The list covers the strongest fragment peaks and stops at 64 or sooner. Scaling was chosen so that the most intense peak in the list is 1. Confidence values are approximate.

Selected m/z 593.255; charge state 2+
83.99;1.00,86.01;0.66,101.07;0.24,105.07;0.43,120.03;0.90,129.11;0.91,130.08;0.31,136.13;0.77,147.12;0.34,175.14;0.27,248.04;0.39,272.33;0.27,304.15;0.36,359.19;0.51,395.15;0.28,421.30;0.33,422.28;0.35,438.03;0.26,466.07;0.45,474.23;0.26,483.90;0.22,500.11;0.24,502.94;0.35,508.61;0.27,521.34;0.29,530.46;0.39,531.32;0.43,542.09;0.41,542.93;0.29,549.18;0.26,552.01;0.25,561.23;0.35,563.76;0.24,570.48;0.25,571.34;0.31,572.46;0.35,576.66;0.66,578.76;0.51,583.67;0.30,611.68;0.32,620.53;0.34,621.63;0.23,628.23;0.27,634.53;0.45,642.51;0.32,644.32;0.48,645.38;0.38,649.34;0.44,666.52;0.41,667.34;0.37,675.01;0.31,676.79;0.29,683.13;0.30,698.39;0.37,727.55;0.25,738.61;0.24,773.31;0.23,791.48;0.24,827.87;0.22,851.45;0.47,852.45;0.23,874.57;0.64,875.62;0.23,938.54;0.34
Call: SC(cam)FM(ox)LGDSPR
Confidence in the match: 99%
Intensity explained: 24%; Protein's organism: Toxoplasma gondii; Neutral mass: 1184.495 Da; Stretches of unproven order: S1-C2
Fragment assignments: 86.01: imm. L/I, 120.03: imm. F, 175.14: y1, 248.04: b2, 272.33: y2, 359.19: y3, 395.15: b3, 474.23: y4, 531.32: y5, 542.09: b4, 644.32: y6, 773.31: y7-H2O, 791.48: y7, 938.54: y8

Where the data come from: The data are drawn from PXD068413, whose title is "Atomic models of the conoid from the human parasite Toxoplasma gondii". The sample originates from Toxoplasma gondii. The digesting enzyme was trypsin. For these measurements the instrument was Orbitrap Eclipse. The fragment scans are low resolution (about ±0.5 m/z).